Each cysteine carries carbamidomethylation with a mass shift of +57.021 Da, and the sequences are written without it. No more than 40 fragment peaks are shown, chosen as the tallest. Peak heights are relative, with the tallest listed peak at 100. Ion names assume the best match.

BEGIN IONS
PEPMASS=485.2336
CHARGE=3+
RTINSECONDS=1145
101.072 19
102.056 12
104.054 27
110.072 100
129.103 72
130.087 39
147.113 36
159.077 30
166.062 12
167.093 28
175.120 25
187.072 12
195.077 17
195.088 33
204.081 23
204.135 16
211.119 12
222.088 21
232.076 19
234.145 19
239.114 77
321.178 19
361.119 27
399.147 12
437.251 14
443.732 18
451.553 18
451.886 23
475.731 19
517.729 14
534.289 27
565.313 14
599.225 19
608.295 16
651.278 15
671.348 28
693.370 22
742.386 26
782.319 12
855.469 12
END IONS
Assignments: 102.056 [Imm-E] | 110.072 [Imm-H] | 129.103 [y1-18] | 130.087 [y1-17] | 147.113 [y1] | 204.081 [int(CA-28)] | 211.119 [a2] | 232.076 [int(CA)] | 234.145 [y2] | 239.114 [b2] | 321.178 [y3] | 361.119 [int(CAE)] | 399.147 [b3] | 451.553 [y12(3+)] | 451.886 [y12(3+) M+1] | 517.729 [b9(2+)] | 534.289 [y5] | 599.225 [b5] | 608.295 [y11(2+)] | 671.348 [y6] | 742.386 [y7] | 855.469 [y8]
Peptide candidates:
1. THCAEIAHNVSSK | 99%
Error: +0.7 ppm
Bond coverage: 11 of 12
From protein: 60S ribosomal protein L32 (rpl32, A0A671Y5Y9)
Location: 94-106
Residues the ladder does not order: A4-E5

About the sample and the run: Species sampled: Sparus aurata. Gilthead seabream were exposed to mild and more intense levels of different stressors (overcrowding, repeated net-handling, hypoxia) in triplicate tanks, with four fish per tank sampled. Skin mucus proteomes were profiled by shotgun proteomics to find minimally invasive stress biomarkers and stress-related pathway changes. The sample: material: skin mucus; treatment: hypoxia. Enzyme used for proteolysis: trypsin. The mass spectrometer was Q Exactive.